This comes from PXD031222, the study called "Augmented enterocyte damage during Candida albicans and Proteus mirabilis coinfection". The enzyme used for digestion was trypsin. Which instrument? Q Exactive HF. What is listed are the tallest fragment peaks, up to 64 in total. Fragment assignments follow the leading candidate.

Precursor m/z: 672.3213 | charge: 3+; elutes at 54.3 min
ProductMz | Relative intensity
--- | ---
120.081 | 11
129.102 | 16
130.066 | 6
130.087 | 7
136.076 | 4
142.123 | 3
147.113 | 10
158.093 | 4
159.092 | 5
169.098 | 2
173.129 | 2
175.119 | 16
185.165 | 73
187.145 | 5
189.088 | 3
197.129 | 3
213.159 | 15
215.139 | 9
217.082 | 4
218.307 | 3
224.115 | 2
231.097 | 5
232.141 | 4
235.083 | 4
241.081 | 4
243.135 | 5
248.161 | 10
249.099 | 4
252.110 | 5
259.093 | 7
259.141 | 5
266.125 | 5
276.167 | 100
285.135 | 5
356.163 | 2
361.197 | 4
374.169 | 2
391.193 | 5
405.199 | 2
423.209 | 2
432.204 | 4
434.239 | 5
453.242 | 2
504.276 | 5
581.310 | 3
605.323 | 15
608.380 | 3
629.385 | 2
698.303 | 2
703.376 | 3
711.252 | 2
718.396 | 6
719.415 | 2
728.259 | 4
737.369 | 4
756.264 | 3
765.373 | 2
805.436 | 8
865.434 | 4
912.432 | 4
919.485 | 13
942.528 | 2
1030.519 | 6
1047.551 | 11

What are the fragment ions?
175.119 is y1, 276.167 is y2, 391.193 is y3, 504.276 is y4, 605.323 is y5, 805.436 is y7, 919.485 is y8, 1047.551 is y9, 213.159 is b2, 158.093 is y1-NH3, 259.141 is y2-NH3, 374.169 is y3-NH3, 1030.519 is y9-NH3, 185.165 is a2, 187.145 is int(LT-CO), 189.088 is int(DT-CO), 197.129 is int(LT-H2O), 215.139 is int(LT), 217.082 is int(DT), 224.115 is int(NH-CO), 231.097 is int(EE-CO), 241.081 is int(EE-H2O), 243.135 is int(IE), 252.110 is int(NH), 259.093 is int(EE), 266.125 is int(HQ)

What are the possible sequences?
VIEEMDNHQNSLTLDTR
Probability correct: 0.99

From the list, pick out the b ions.
b2.

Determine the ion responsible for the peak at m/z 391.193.
m/z 391.193 is assigned as y3, that is, the last 3 residues (DTR), charge 1+.

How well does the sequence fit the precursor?
A theoretical m/z of 672.3215 puts the error at -0.2 ppm.